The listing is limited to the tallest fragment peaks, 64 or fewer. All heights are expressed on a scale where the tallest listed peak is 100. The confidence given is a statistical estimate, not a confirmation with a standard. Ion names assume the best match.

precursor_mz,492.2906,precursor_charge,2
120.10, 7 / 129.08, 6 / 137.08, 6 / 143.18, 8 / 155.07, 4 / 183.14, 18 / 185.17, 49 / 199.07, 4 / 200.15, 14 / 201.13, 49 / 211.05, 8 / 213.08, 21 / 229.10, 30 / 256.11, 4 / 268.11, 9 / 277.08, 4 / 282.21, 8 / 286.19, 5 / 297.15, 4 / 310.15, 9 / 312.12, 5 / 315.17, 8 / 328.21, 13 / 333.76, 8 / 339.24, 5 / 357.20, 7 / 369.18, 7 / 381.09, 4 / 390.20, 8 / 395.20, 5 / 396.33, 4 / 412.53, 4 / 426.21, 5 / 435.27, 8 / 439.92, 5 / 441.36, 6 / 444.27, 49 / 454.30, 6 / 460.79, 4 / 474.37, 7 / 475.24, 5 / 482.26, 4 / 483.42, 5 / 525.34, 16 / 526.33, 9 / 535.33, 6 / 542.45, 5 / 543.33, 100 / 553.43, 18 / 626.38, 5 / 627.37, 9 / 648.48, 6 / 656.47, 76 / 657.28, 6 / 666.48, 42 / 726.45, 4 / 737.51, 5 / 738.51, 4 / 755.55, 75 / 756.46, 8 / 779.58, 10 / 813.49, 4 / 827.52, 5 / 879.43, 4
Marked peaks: y1 +R[+10.0083] = 185.17; y2 +T = 286.19; y3 +A = 357.20; y4 +S = 444.27; y5 +V = 543.33; y6 +I = 656.47; y7 +V = 755.55; b2 +EV = 229.10; b3 +V = 328.21; b4 +I = 441.36; b6 +VS = 627.37; y2-H2O = 268.11; y3-H2O = 339.24; y4-H2O = 426.21; y5-H2O = 525.34; y7-H2O = 737.51; b2-H2O = 211.05; b3-H2O = 310.15; a2 = 201.13; y6 isotope = 657.28; y7 isotope = 756.46
Proposed peptide: EVVIVSATR[+10.0083] (prob. 99%)
Calculated monoisotopic mass: 982.5687 Da; Precursor error: -2.0 ppm; Intensity explained: 62%; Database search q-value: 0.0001; Protein: Acetyl-CoA acetyltransferase, mitochondrial (ACAT1, P24752); Position in protein: 41-49; Protein's organism: Homo sapiens; Residues the ladder does not order: E1-V2

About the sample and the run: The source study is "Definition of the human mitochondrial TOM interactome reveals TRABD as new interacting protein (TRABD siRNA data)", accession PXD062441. Organism of origin: Homo sapiens. Experimental condition: strain: HEK293 Flp-In T-REx; material: whole cell lysate; medium: SILAC DMEM high glucose with 10% dialyzed FBS; time: 72 h after siRNA transfection; silac mix: TRABD siRNA versus non-targeting siRNA. Digested with trypsin. These are HCD spectra acquired on Orbitrap Ascend. The fragment scans are low resolution (about ±0.5 m/z).